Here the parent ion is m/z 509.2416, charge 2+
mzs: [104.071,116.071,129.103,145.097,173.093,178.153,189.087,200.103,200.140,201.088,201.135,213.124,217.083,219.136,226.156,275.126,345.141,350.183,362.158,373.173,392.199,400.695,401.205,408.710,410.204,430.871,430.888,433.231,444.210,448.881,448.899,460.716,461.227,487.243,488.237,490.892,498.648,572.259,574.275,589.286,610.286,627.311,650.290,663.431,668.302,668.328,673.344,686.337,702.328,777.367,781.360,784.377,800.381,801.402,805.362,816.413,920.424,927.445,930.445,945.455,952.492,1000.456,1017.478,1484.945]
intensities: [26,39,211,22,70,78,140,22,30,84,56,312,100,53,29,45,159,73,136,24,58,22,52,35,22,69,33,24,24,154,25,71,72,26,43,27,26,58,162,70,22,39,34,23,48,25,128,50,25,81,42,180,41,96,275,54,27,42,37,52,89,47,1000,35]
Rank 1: SEQVSHHPP
Match probability: 99%
Formula: C43H64N14O15
Monoisotopic mass: 1016.4676 Da
Intensity explained: 61%
Bond coverage: 8 of 8
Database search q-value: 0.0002
Precursor neutral mass: 1016.469 Da
Assignments: 116.071 -> y1, 189.087 -> a2, 213.124 -> y2, 217.083 -> b2, 345.141 -> b3, 350.183 -> y3, 362.158 -> internal SHH, 392.199 -> y7-H2O²⁺, 401.205 -> y7²⁺, 444.210 -> b4, 461.227 -> internal VSHH, 487.243 -> y4, 574.275 -> y5, 650.290 -> b6-H2O, 668.302 -> b6, 673.344 -> y6, 777.367 -> a7, 784.377 -> y7-NH3, 801.402 -> y7, 805.362 -> b7, 930.445 -> y8, 1017.478 -> precursor

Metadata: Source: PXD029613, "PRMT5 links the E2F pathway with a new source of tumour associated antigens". Taxonomy: Homo sapiens. HLA class I complexes immunoprecipitated with W6/32 antibody, eluted with acetic acid, peptides separated on ProSwift RP-1S into two pooled fractions (even/odd), label-free, Orbitrap Fusion Lumos. Conditions of this sample: strain: HCT116; material: colon cancer cells. The spectra come from peptides that were not subjected to protease digestion. Spectra were acquired on Orbitrap Fusion Lumos.